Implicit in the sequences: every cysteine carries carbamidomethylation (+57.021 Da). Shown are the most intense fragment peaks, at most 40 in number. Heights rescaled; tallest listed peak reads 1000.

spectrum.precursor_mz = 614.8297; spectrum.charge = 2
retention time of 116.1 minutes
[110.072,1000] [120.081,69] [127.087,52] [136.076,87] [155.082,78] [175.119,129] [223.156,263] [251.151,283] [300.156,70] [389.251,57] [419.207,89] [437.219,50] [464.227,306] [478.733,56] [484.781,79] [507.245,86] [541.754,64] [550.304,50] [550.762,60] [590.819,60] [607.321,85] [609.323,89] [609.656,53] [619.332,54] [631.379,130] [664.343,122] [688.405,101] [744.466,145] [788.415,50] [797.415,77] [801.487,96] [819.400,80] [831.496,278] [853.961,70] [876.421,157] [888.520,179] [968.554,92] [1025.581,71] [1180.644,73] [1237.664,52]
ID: GPMGPIIVPPGGH
Confidence in the match: 0.40
Lower-ranked matches: other (confidence 0.60)
Matched peaks: 464.227 y5 | 155.082 b2 | 127.087 a2 | 110.072 imm. H

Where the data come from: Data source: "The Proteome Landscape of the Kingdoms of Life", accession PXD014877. Experimental condition: organism: Gallus gallus; fraction: high-pH fraction 7. Peptides were generated by digestion with trypsin. The spectra come from Q Exactive, and fragmentation was by HCD.